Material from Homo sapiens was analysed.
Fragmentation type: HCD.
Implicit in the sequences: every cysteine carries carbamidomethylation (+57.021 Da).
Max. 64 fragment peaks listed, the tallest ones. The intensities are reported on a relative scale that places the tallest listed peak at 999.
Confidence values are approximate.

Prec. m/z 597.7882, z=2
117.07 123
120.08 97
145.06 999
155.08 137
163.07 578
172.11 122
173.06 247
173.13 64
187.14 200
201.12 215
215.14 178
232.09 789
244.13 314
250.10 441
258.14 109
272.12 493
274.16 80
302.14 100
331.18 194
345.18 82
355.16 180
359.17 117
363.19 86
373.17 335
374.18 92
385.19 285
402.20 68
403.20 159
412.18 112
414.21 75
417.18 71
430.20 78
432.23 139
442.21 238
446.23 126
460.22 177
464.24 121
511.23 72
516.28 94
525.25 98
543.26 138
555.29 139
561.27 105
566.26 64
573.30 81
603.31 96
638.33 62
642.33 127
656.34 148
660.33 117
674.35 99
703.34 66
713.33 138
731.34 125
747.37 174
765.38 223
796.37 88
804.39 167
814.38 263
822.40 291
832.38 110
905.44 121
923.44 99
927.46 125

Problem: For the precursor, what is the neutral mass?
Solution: Evaluating 2 × (m/z − 1.00728) gives 1193.562 Da.

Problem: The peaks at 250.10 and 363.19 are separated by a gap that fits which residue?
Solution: The spacing of 113.09 matches leucine or isoleucine (L/I), whose residue mass is 113.08.

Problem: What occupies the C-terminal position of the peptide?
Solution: It is serine (S).

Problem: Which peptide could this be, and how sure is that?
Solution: DGVTGPGFTLSGS - 99%

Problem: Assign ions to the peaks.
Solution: 120.08 (F immonium) | 145.06 (a2+) | 155.08 (int GP) | 163.07 (y2+) | 173.06 (b2+) | 173.13 (int VT-CO) | 187.14 (int TL-CO) | 201.12 (int VT) | 215.14 (int TL) | 232.09 (y3-H2O+) | 244.13 (a3+) | 250.10 (y3+) | 258.14 (int GVT) | 272.12 (b3+) | 345.18 (y4-H2O+) | 355.16 (b4-H2O+) | 363.19 (y4+) | 373.17 (b4+) | 402.20 (a5+) | 403.20 (int PGFT) | 412.18 (b5-H2O+) | 430.20 (b5+) | 446.23 (y5-H2O+) | 464.24 (y5+) | 516.28 (int PGFTL) | 566.26 (b7-H2O+) | 603.31 (int PGFTLS) | 703.34 (a8+) | 713.33 (b8-H2O+) | 731.34 (b8+) | 747.37 (y8-H2O+) | 765.38 (y8+) | 804.39 (y9-H2O+) | 814.38 (b9-H2O+) | 822.40 (y9+) | 832.38 (b9+) | 905.44 (y10-H2O+) | 923.44 (y10+) | 927.46 (b10-H2O+)

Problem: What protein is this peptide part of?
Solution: Ly6/PLAUR domain-containing protein 3 (LYPD3, O95274), residues 202 to 214.

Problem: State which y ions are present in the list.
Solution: y2, y3, y4, y5, y8, y9 and y10.

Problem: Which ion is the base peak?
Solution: That peak, m/z 145.06, is a2+: the first 2 residues (DG), charge 1+, minus CO.